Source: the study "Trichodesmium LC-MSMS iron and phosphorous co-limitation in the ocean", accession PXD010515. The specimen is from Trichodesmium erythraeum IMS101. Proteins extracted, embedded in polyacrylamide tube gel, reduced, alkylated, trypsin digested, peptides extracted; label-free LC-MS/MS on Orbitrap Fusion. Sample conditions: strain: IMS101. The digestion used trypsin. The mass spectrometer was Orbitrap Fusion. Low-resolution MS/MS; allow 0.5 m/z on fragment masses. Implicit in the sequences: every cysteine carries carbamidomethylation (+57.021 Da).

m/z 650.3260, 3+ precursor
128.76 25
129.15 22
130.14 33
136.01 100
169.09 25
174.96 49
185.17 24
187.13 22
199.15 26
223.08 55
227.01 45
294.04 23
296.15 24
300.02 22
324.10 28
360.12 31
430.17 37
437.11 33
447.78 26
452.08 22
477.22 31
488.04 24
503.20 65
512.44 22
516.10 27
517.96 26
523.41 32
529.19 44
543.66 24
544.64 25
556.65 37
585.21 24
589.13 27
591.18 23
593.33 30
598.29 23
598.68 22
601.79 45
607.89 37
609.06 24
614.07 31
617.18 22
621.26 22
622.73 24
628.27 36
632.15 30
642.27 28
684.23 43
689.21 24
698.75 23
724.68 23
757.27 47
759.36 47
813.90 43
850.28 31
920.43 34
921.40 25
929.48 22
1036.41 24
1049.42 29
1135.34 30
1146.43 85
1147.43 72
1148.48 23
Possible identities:
* HWLTQHPEYEVVSAPR (confidence 99%)
PTMs: none
Calculated mass: 1947.9591 Da
Precursor mass error: -1.5 ppm
Share of listed intensity explained: 33%
Organism: Trichodesmium erythraeum
Precursor neutral mass: 1947.956 Da
Order taken from the database: H1-W2, T4-Q5, S13-P15
Peak labels:
- imm Y, 136.01
- y10, 1146.43
- y10 iso1, 1147.43
- y1, 174.96
- y7, 757.27
- y5, 529.19
- y14(2+), 813.90
- y4, 430.17
- y6, 628.27
- y8, 920.43
- b3, 437.11
- y9, 1049.42
- y11(2+), 642.27
- b2, 324.10
- y8 iso1, 921.40